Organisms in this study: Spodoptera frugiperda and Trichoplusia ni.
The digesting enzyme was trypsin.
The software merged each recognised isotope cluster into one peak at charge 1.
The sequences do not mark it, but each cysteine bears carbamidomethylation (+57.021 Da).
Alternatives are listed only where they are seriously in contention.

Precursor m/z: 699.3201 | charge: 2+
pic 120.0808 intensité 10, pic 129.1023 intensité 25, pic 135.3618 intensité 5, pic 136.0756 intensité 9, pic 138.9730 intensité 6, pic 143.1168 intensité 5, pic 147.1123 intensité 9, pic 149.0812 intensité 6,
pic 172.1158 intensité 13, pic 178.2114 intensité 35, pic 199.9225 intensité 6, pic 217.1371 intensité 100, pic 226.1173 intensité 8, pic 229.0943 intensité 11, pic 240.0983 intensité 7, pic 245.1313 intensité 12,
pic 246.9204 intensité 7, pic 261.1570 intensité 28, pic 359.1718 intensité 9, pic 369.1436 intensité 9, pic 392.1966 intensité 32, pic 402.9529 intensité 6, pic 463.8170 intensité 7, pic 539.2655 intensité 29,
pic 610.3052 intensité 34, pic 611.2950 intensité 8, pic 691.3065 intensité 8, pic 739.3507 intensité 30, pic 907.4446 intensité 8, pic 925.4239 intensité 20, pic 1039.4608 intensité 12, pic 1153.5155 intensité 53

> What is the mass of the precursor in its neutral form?
Neutral mass = 2 × (m/z − 1.00728) = 1396.626 Da.

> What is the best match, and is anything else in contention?
MLNNWEAFMNK [firm]

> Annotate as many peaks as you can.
{"120.0808": "immonium F", "129.1023": "y1-H2O", "147.1123": "y1", "217.1371": "a2", "229.0943": "internal-NN", "245.1313": "b2", "261.1570": "y2", "359.1718": "b3", "392.1966": "y3", "539.2655": "y4", "610.3052": "y5", "739.3507": "y6", "925.4239": "y7", "1039.4608": "y8", "1153.5155": "y9"}

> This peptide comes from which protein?
TBC1 domain family member whacked (LOC113502880, A0A7E5WI32, Trichoplusia ni), residues 66 to 76.